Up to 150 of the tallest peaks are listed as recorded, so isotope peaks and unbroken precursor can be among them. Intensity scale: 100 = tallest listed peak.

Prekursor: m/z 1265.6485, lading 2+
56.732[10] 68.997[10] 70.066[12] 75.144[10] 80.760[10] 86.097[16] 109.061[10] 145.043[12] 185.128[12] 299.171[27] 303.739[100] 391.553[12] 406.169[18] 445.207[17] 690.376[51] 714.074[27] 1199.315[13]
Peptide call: IANYQITALDYENAFIPEFAVK (prob. 0.60)
Observed mass: 2529.282 Da
Fragment assignments: y6 at 690.376 | b2 at 185.128 | b3 at 299.171 | b4-NH3 at 445.207 | imm(P) at 70.066 | imm(L/I) at 86.097

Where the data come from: Organism: Fructobacillus tropaeoli. Cell-free extract separated by SEC (Superdex 200) with ICP-MS detection of Se; main peak collected, reduced (DTT), alkylated (iodoacetamide), trypsin digested on filter; nanoLC C18 90 min gradient, Q Exactive HF MS/MS. Sample details: strain: CRL 2034; material: cell-free extract; medium: MRSf; time: 24 h growth; extract: size-exclusion chromatography selenium peak fraction, trypsin digest. The digesting enzyme was trypsin. Spectra from Q Exactive HF, fragmentation method HCD.